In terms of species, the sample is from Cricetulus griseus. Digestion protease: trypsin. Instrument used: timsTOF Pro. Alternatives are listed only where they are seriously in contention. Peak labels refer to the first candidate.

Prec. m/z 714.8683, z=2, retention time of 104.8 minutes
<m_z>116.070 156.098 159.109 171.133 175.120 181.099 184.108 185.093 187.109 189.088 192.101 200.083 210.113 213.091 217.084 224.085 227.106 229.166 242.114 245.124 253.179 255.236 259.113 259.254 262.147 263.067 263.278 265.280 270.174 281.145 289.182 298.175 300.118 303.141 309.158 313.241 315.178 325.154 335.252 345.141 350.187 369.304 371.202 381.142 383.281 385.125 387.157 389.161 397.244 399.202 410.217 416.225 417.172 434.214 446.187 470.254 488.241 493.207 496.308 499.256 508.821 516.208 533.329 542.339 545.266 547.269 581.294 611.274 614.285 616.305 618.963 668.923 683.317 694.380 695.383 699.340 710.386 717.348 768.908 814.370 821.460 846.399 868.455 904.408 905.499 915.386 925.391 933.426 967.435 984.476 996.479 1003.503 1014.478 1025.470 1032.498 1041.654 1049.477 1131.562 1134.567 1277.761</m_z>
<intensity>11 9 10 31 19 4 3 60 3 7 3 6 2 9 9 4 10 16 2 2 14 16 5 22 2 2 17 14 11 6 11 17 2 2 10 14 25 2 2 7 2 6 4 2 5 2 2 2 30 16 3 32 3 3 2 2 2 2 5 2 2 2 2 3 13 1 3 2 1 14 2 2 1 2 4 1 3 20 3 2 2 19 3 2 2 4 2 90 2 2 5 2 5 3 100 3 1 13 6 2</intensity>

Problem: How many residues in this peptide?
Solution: It has 14 residues.

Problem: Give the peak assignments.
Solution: 1032.498 is y10, 933.426 is y9, 185.093 is b2, 416.225 is y4, 397.244 is b4, 717.348 is y7, 846.399 is y8, 175.120 is y1, 298.175 is b3, 399.202 is y4-NH3, 616.305 is y6, 545.266 is y5, 1131.562 is y11, 1014.478 is y10-H2O, 496.308 is b5, 187.109 is internal VS, 245.124 is y2-NH3, 694.380 is b7-H2O, 262.147 is y2, 242.114 is internal PGS, 699.340 is y7-H2O

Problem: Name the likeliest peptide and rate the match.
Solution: [Acetyl]-AALVVSETAEPGSR
Match confidence: near certain, 99%
Runners-up: nothing close

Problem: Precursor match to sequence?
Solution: m/z (calc) = 714.8701; error = -2.5 ppm.

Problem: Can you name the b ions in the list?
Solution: b2, b3, b4 and b5.

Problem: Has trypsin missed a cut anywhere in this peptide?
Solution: None.